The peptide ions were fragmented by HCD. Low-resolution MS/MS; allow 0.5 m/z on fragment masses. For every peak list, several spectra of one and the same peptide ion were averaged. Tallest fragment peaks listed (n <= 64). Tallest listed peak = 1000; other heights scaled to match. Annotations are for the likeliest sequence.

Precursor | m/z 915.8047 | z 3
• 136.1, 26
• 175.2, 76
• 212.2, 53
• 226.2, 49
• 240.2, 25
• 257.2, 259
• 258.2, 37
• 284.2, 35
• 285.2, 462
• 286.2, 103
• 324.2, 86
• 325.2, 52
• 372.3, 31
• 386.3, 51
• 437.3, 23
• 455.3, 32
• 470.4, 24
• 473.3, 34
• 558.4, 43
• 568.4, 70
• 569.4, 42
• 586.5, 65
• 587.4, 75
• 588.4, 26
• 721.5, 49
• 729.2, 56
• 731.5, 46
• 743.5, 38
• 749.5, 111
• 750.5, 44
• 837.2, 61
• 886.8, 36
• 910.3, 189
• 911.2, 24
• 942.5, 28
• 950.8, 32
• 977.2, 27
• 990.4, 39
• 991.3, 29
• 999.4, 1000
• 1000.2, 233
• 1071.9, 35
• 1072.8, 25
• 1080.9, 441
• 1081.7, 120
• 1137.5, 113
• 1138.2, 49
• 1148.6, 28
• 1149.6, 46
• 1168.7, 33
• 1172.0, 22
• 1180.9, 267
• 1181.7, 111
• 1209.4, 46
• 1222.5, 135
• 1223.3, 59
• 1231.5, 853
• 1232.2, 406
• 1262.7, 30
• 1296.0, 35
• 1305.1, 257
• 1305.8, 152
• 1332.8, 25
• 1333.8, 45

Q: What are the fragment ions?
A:
y1 +R: 175.2
y4 +PWE: 587.4
y5 +R: 743.5
y5^2: 372.3
y12^2: 729.2
y14^2 +SE: 837.2
y16^2 +QV: 950.8
y17^2 +P: 999.4
y18^2 +Y: 1080.9
y19^2 +L: 1137.5
y20^2 +S: 1180.9
y21^2 +T: 1231.5
y22^2 +F: 1305.1
b2 +HF: 285.2
b3 +T: 386.3
b5 +SL: 586.5
b6 +Y: 749.5
y9-NH3: 1168.7
b4-H2O: 455.3
b5-H2O: 568.4
a2: 257.2
precursor-H2O^3: 910.3
y4 M+1: 588.4
b6 M+1: 750.5

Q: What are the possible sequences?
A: HFTSLYPQVSEATVTIVERPWER
How sure: 99%

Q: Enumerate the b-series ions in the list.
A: b2, b3, b5 and b6.

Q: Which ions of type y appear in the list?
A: y1, y4, y5, y12, y14, y16, y17, y18, y19, y20, y21 and y22.

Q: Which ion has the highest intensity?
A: The ion y17^2 gives the peak at m/z 999.4; it corresponds to the last 17 residues (PQVSEATVTIVERPWER), charge 2+.